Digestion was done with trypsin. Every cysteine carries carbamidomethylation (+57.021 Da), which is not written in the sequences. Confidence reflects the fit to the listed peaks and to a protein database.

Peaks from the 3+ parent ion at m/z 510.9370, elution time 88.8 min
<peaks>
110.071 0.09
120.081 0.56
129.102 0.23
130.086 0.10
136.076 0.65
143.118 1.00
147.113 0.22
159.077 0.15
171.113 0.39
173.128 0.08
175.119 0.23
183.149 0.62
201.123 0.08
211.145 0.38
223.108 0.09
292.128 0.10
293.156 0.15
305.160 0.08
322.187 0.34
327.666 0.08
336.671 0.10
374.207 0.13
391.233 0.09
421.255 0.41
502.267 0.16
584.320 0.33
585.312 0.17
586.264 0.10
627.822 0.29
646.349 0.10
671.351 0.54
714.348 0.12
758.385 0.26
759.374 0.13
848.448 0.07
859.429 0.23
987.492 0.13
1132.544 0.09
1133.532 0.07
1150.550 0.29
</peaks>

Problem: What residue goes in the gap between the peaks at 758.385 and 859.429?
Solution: With a residue mass of 101.048, threonine (T) matches the gap of 101.044.

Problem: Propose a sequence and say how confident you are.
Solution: AVPIYQTSSYVFR
Estimated confidence: 99%

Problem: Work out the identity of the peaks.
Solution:
m/z 120.08: imm(F)
m/z 136.08: imm(Y)
m/z 143.12: a2
m/z 171.11: b2
m/z 175.12: y1
m/z 183.15: internal PI-28
m/z 211.15: internal PI
m/z 292.13: internal YQ
m/z 305.16: y2-17
m/z 322.19: y2
m/z 327.67: y5-17^2
m/z 374.21: internal PIY
m/z 421.26: y3
m/z 502.27: internal PIYQ
m/z 584.32: y4
m/z 671.35: y5
m/z 758.39: y6
m/z 859.43: y7
m/z 987.49: y8
m/z 1132.54: y9-18
m/z 1133.53: y9-17
m/z 1150.55: y9

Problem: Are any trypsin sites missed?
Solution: Missed sites: 0.

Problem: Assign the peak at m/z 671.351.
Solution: The annotation at m/z 671.351 is y5, which stands for the last 5 residues (SYVFR), charge 1+.

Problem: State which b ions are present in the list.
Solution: b2.

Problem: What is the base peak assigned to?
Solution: The peak at m/z 143.118 belongs to a2, i.e. the first 2 residues (AV), charge 1+, minus CO.